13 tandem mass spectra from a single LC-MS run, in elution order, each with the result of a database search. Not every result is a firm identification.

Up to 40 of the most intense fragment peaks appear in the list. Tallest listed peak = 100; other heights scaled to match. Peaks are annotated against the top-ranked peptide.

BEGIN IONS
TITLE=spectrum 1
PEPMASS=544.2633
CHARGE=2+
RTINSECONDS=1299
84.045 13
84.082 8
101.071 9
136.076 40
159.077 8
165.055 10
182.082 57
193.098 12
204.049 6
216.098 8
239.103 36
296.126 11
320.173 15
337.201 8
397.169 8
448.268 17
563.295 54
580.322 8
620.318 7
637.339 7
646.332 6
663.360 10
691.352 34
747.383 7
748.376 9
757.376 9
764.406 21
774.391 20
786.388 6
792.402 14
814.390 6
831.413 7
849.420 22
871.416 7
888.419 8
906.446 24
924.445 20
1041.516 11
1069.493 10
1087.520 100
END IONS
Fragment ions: {"y1 +Y": 182.08, "y2 +G": 239.10, "y3 +G": 296.13, "y4 +T": 397.17, "b2 +RY": 320.17, "b3 +K": 448.27, "b4 +D": 563.30, "b5 +Q": 691.35, "b6 +T": 792.40, "b7 +G": 849.42, "b8 +G": 906.45, "b6-H2O": 774.39, "b7-H2O": 831.41, "a5": 663.36, "a6": 764.41, "parent": 1087.52, "int. TG": 159.08, "int. TGG": 216.10, "Q-NH3 immonium": 84.05, "K-NH3 immonium": 84.08, "Q immonium": 101.07, "Y immonium": 136.08}
Sequences that fit:
1. RYKDQTGGY (very strong)
PTMs: none
Bonds covered: 7 of 8
From protein: Large ribosomal subunit protein bL17m (MRPL17, Q9NRX2)
Residues: 96-104
Organism: Homo sapiens
Residues the ladder does not order: R1-Y2

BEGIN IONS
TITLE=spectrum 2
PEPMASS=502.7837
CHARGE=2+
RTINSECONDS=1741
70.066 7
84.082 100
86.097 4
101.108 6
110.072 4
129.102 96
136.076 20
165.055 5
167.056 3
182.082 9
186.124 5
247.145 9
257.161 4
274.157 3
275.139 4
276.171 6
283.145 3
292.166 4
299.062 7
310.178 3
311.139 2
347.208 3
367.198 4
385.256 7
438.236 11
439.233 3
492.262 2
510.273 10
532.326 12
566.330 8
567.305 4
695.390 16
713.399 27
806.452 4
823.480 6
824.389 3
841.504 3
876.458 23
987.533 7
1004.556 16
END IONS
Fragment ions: {"y1 +Y": 182.08, "y2 +K": 310.18, "y3 +G": 367.20, "y4 +A": 438.24, "y5 +K": 566.33, "y6 +F": 713.40, "y7 +Y": 876.46, "b2 +KY": 292.17, "b3 +F": 439.23, "b6 +KAG": 695.39, "b7 +K": 823.48, "b2-H2O": 274.16, "b2-NH3": 275.14, "b7-NH3": 806.45, "a1": 101.11, "parent": 1004.56, "int. KAG": 257.16, "int. FKA": 347.21, "int. KAGK": 385.26, "int. YFKA": 510.27, "K-NH3 immonium": 84.08, "Y immonium": 136.08}
Sequences that fit:
1. KYFKAGKY (very strong)
PTMs: none
Bonds covered: 7 of 7
From protein: Mitochondrial import receptor subunit TOM70 (TOMM70, O94826)
Residues: 123-130
Organism: Homo sapiens
Residues the ladder does not order: none

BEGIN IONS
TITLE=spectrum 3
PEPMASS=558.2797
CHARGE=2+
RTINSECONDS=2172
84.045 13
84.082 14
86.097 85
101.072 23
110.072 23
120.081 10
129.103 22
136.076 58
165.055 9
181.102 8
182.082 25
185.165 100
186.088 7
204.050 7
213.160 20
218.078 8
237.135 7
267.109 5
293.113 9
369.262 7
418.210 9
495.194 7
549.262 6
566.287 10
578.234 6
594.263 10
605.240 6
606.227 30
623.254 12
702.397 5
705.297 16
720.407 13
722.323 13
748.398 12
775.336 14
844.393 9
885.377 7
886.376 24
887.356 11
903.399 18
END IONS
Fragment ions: {"y1 +Y": 182.08, "y3 +HV": 418.21, "y6 +NNE": 775.34, "y7 +Q": 903.40, "b2 +VI": 213.16, "y7-NH3": 886.38, "a2": 185.17, "int. HV": 237.14, "int. EH": 267.11, "int. NNEH": 495.19, "E-H2O immonium": 84.05, "L/I immonium": 86.10, "Q immonium": 101.07, "H immonium": 110.07, "Y immonium": 136.08}
Sequences that fit:
1. VIQNNEHVY (very strong)
PTMs: none
Bonds covered: 4 of 8
From protein: FERM domain-containing protein 6 (FRMD6, Q96NE9)
Residues: 61-69
Organism: Homo sapiens
Residues the ladder does not order: V1-I2, N4-E6, H7-V8

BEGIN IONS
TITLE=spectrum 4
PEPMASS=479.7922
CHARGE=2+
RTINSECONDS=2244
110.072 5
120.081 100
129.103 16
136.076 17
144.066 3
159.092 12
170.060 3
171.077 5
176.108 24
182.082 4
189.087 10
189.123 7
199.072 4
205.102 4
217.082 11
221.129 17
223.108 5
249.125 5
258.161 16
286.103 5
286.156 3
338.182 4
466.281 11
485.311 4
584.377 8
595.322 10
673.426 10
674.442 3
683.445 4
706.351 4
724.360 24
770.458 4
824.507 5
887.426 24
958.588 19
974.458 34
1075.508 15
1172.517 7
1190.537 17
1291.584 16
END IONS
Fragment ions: {"y2 +VA": 189.12, "y6": 673.43, "b2 +WV": 286.16, "b6": 770.46, "a2": 258.16, "W immonium": 159.09}
Sequences that fit:
1. WVKEKVVA (moderate)
Another precursor seems to contribute: FTDTSYEEKRY/3 at m/z 480.22, with y1 182.08, b2 249.13, y2 338.18, y3 466.28, y4 595.32, y5 724.36, y6 887.43, y7 974.46, y8 1075.51, y9 1190.54, y10 1291.58

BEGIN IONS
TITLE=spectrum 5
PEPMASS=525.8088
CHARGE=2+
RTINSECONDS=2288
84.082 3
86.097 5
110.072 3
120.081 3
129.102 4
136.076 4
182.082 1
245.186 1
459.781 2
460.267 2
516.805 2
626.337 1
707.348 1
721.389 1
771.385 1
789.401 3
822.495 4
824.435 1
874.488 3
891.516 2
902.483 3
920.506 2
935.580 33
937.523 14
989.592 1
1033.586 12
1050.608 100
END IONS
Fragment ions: {"y2 +LL": 245.19, "y7": 935.58, "b7^2": 460.27, "y7-NH3^2": 459.78, "b5-NH3": 626.34, "b6-NH3": 789.40, "b7-NH3": 902.48, "parent-H2O^2": 516.81, "parent": 1050.61, "K-NH3 immonium": 84.08, "L/I immonium": 86.10, "Y immonium": 136.08}
Sequences that fit:
1. DSRRKYLL (strong)
PTMs: none
Bonds covered: 3 of 7
From protein: Protein ARK2N (ARK2N, Q96B23)
Residues: 397-404
Organism: Homo sapiens
Residues the ladder does not order: S2-Y6

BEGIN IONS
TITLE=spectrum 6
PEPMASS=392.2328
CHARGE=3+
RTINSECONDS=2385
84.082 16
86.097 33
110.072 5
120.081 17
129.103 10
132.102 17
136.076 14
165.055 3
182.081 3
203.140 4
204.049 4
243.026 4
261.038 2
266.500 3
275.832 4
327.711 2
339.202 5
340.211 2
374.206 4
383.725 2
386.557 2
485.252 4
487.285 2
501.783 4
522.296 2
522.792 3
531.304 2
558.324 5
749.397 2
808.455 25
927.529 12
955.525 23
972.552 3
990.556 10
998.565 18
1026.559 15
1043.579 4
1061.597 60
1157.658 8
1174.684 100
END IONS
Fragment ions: -
Sequences that fit: unknown

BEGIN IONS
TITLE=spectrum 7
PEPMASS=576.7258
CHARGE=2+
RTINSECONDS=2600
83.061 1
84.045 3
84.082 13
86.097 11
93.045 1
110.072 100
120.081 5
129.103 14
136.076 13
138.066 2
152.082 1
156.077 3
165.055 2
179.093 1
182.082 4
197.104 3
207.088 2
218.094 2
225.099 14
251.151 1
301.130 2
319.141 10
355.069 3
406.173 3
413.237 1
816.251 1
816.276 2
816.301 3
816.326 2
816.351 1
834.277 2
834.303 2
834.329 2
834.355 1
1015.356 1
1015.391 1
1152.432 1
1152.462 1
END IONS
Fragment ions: {"y1 +Y": 182.08, "y2 +H": 319.14, "y3 +S": 406.17, "y8": 1015.39, "b2 +HS": 225.10, "y2-H2O": 301.13, "b2-H2O": 207.09, "b7-H2O": 816.30, "a2": 197.10, "E-H2O immonium": 84.05, "H immonium": 110.07, "F immonium": 120.08, "Y immonium": 136.08}
Sequences that fit:
1. HSMDEFSHY (very strong)
PTMs: none
Bonds covered: 5 of 8
Residues the ladder does not order: M3-F6

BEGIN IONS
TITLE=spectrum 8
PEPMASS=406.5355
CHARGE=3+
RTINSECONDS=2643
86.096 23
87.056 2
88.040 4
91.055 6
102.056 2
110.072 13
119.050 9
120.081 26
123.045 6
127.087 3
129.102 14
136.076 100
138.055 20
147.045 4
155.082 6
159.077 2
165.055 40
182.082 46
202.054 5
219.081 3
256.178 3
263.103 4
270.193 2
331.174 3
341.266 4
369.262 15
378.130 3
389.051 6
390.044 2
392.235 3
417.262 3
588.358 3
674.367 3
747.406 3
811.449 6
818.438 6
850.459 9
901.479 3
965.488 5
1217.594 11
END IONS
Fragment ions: {"y1 +Y": 182.08, "b2 +AM(ox)": 219.08, "b5 +KKI": 588.36, "b7 +FD": 850.46, "b8 +D": 965.49, "b2-CH4SO": 155.08, "b8-CH4SO": 901.48, "parent": 1217.59, "int. FD": 263.10, "int. FDD": 378.13, "L/I immonium": 86.10, "D immonium": 88.04, "F immonium": 120.08, "Y immonium": 136.08}
Sequences that fit:
1. AM(ox)KKIFDDAY (very strong)
PTMs: oxidation on M2
Bonds covered: 5 of 9
From protein: Vesicle-fusing ATPase (NSF, P46459)
Residues: 584-593
Organism: Homo sapiens
Residues the ladder does not order: A1-M2, K3-I5, F6-D7

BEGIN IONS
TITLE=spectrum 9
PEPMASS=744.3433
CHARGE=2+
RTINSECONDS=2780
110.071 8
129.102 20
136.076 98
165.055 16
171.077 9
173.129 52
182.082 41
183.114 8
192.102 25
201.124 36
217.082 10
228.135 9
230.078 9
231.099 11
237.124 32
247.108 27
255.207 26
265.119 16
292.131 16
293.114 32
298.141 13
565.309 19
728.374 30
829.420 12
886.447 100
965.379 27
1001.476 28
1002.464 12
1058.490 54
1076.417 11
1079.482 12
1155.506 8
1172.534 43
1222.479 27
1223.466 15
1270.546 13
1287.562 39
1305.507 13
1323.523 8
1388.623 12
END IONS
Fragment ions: {"y1 +Y": 182.08, "y4 +RVQ": 565.31, "y5 +Y": 728.37, "y6 +T": 829.42, "y7 +G": 886.45, "y8 +D": 1001.48, "y9 +G": 1058.49, "y10 +N": 1172.53, "y11 +D": 1287.56, "y12 +T": 1388.62, "b2 +VT": 201.12, "b10": 1079.48, "y2-H2O": 292.13, "y2-NH3": 293.11, "y10-NH3": 1155.51, "y11-NH3": 1270.55, "b2-H2O": 183.11, "b3-H2O": 298.14, "a2": 173.13, "int. TD": 217.08, "int. VQ": 228.14, "int. DN": 230.08, "int. TY-CO": 237.12, "int. TY-H2O": 247.11, "int. TY": 265.12, "Y immonium": 136.08}
Sequences that fit:
1. VTDNGDGTYRVQY (very strong)
PTMs: none
Bonds covered: 11 of 12
From protein: Filamin-C (FLNC, Q14315)
Residues: 1304-1316
Organism: Homo sapiens
Residues the ladder does not order: V11-Q12

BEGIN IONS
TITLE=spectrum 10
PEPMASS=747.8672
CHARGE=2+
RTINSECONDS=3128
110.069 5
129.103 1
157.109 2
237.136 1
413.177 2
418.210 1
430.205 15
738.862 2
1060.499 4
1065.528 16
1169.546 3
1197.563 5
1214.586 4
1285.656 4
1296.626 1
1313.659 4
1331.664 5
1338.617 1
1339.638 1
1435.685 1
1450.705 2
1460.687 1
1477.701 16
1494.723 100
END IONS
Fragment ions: {"y3 +HVY": 418.21, "y8": 1065.53, "y11 +SAD": 1338.62, "b4": 430.21, "b10": 1214.59, "b11 +V": 1313.66, "b4-NH3": 413.18, "b9-NH3": 1060.50, "b10-NH3": 1197.56, "b11-NH3": 1296.63, "a11": 1285.66, "parent-H2O^2": 738.86, "parent": 1494.72}
Sequences that fit:
1. RSADFGRTWHVY (strong)
PTMs: none
Bonds covered: 5 of 11
From protein: Laminin subunit beta-2 (LAMB2, P55268)
Residues: 164-175
Organism: Homo sapiens
Residues the ladder does not order: S2-D4, F5-W9

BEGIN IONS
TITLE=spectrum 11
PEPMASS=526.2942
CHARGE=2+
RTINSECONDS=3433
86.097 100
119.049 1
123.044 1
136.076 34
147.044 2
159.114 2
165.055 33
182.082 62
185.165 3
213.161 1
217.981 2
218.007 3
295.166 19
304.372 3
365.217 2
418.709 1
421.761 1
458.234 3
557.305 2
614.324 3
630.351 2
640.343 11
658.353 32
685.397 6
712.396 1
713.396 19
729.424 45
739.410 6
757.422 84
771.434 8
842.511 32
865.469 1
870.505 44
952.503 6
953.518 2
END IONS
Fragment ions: {"y1 +Y": 182.08, "y2 +L": 295.17, "y7": 865.47, "y8 +S": 952.50, "b4": 458.23, "b5 +V": 557.31, "b6 +T": 658.35, "b7 +V": 757.42, "b8 +L": 870.51, "b6-H2O": 640.34, "b7-H2O": 739.41, "a2": 159.11, "a7": 729.42, "a8": 842.51, "int. VL-CO": 185.17, "int. VL": 213.16, "L/I immonium": 86.10, "Y immonium": 136.08}
Sequences that fit:
1. VSDRVTVLY (very strong)
PTMs: none
Bonds covered: 7 of 8
From protein: Ubiquinone biosynthesis monooxygenase COQ6, mitochondrial (COQ6, Q9Y2Z9)
Residues: 159-167
Organism: Homo sapiens
Residues the ladder does not order: D3-R4

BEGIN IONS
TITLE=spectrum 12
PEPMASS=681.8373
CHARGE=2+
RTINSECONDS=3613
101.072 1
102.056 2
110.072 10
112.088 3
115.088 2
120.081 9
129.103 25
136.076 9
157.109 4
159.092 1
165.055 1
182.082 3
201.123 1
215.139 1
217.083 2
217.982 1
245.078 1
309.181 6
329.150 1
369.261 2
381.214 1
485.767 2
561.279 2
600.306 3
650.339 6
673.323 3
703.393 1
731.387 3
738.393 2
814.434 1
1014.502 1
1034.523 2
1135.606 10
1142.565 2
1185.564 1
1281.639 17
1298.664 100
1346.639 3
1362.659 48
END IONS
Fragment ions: {"y1 +Y": 182.08, "y2 +F": 329.15, "b4": 561.28, "b6 +GL": 731.39, "b8 +M(ox)R": 1034.52, "y6-CH4SO": 738.39, "y8-CH4SO": 1014.50, "y9-CH4SO": 1142.57, "a6": 703.39, "parent-NH3^2": 673.32, "parent": 1362.66, "Q immonium": 101.07, "E immonium": 102.06, "R-NH3 immonium": 112.09, "F immonium": 120.08, "Y immonium": 136.08}
Sequences that fit:
1. RQFEGLM(ox)RFY (strong)
PTMs: oxidation on M7
Bonds covered: 4 of 9
From protein: Two pore channel protein 1 (TPCN1, Q9ULQ1)
Residues: 361-370
Organism: Homo sapiens
Residues the ladder does not order: R1-E4, G5-L6, M7-R8

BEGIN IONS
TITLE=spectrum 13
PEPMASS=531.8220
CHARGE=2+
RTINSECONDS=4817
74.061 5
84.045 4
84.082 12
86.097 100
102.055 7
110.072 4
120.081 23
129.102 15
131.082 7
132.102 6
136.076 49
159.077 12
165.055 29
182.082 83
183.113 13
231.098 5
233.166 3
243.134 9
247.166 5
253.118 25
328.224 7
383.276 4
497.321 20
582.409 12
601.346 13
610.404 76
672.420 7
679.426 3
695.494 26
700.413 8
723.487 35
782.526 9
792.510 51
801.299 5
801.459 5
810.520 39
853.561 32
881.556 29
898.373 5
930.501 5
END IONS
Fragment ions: {"y1 +Y": 182.08, "y2 +A": 253.12, "b3 +RIL": 383.28, "b5 +GG": 497.32, "b6 +L": 610.40, "b7 +L": 723.49, "b8 +S": 810.52, "b9 +A": 881.56, "b8-H2O": 792.51, "a6": 582.41, "a7": 695.49, "a8": 782.53, "a9": 853.56, "int. SA-CO": 131.08, "int. SA": 159.08, "L/I immonium": 86.10, "Y immonium": 136.08}
Sequences that fit:
1. RILGGLLSAY (very strong)
PTMs: none
Bonds covered: 6 of 9
From protein: Endoplasmic reticulum mannosyl-oligosaccharide 1,2-alpha-mannosidase (MAN1B1, Q9UKM7)
Residues: 334-343
Organism: Homo sapiens
Residues the ladder does not order: R1-L3

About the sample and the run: The sample was taken from Homo sapiens. Sample details: extract: MHC class I immunoprecipitated peptides. Sample preparation did not include digestion with a protease. MS instrument: orbitrap.